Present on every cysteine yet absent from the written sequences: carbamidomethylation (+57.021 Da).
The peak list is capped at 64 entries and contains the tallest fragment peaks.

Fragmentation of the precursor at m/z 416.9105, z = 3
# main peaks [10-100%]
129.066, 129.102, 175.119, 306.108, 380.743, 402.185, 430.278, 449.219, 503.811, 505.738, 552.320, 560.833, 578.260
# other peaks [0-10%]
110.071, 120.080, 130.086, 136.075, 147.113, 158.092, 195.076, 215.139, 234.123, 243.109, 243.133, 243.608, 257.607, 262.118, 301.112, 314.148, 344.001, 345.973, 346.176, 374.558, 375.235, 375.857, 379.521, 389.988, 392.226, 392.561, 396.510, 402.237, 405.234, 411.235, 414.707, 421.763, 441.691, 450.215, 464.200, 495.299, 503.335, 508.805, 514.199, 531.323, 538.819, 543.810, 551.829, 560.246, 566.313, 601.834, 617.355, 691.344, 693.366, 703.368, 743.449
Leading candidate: GANFVTRKISR
How sure: very high
Mods: none | Chemical formula: C54H93N19O15 | Calculated monoisotopic mass: 1247.7099 Da | Mass error: -0.1 ppm | Bond coverage: 7 of 10 | Measured neutral mass: 1247.710 Da | Order not fixed by the main ion series: G1-A2, T6-R7, I9-S10
Annotated peaks: F immonium at 120.08 | b2 at 129.07 | y1-NH3 at 158.09 | y1 at 175.12 | internal NF-CO at 234.12 | b3 at 243.11 | internal NF at 262.12 | y3 at 375.24 | y6²⁺ at 380.74 | precursor-NH3³⁺ at 411.24 | y7-NH3²⁺ at 421.76 | y7²⁺ at 430.28 | y8-NH3²⁺ at 495.30 | y4 at 503.34 | y8²⁺ at 503.81 | y9-H2O²⁺ at 551.83 | y9-NH3²⁺ at 552.32 | y9²⁺ at 560.83 | y6-NH3 at 743.45

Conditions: Species sampled: Homo sapiens. The sample was digested using trypsin. Fragmentation = HCD.